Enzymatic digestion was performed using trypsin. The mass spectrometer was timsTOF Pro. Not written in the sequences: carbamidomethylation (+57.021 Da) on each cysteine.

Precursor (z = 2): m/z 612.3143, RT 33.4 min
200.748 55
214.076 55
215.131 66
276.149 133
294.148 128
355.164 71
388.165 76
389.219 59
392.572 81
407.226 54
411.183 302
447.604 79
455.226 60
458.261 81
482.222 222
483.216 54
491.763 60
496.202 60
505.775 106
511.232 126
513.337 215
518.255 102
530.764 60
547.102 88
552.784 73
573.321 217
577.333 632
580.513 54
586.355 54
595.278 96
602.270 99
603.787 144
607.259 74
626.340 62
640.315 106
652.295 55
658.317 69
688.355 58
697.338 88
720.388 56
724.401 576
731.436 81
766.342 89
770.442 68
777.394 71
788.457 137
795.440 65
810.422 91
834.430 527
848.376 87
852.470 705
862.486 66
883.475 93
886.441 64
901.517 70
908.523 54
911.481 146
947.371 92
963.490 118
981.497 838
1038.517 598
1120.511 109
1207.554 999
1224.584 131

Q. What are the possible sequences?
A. ELEGAFGLLM(ox)K 0.99

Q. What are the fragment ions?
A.
294.148  y2
407.226  y3
577.333  y5
724.401  y6
795.440  y7
852.470  y8
981.497  y9
389.219  y3-H2O
513.337  y5-CH4SO
731.436  y7-CH4SO
788.457  y8-CH4SO
963.490  y9-H2O
411.183  b4-H2O
482.222  b5-H2O
Probable co-eluting peptide: WGFGGFPVTEK [z=2] - y5 573.321, y6 720.388, y8 834.430, y10 1038.517